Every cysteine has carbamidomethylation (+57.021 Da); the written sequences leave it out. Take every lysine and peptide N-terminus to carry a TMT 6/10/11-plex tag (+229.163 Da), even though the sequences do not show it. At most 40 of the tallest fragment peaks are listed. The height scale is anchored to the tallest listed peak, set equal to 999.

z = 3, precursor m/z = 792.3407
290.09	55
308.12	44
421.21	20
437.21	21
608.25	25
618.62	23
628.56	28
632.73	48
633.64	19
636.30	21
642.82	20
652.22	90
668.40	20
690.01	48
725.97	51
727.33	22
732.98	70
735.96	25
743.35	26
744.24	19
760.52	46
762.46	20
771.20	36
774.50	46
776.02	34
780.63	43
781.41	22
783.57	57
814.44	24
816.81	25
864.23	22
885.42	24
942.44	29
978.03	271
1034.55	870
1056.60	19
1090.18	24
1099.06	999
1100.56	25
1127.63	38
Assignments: y2 +EC at 308.12 | y3 +L at 421.21 | y6 +HNA at 743.35 | y7 +A at 814.44 | b7 at 1100.56 | b9++ +DS at 652.22 | b12++ +CVA at 816.81 | b13++ +H at 885.42 | b14++ +N at 942.44 | b15++ +A at 978.03 | b16++ +L at 1034.55 | b17++ +E at 1099.06 | y2-H2O at 290.09 | b3-H2O at 636.30
Peptide candidates: {"HTWMEDADSCVAHNALEC": "99%"}
Molecular formula: C95[13C]4H148N27[15N]O34S3; Matched intensity: 75%; Source protein: Pre-mRNA-processing factor 6 (PRPF6, O94906); Protein positions: 541-558; Protein's organism: Homo sapiens; Precursor neutral mass: 2374.000 Da; Order not fixed by the main ion series: H1-A7, D8-S9, C10-V11

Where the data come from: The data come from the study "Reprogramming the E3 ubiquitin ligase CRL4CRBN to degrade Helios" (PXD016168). The biological source of the sample is Homo sapiens. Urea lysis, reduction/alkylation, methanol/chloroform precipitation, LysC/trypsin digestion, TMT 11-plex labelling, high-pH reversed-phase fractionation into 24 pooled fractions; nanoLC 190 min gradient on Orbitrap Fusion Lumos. The sample: run type: fraction series; strain: Jurkat; material: cells; health: T-cell acute lymphoblastic leukemia cell line; time: 4 hours; tmt channels: vehicle (DMSO) x3, ALV1 1 µM, ALV2 1 µM; fraction: 8. Cleavage enzyme: trypsin. Mass spectrometer Orbitrap Fusion Lumos, fragmentation CID. Fragment m/z values are accurate only to about 0.5.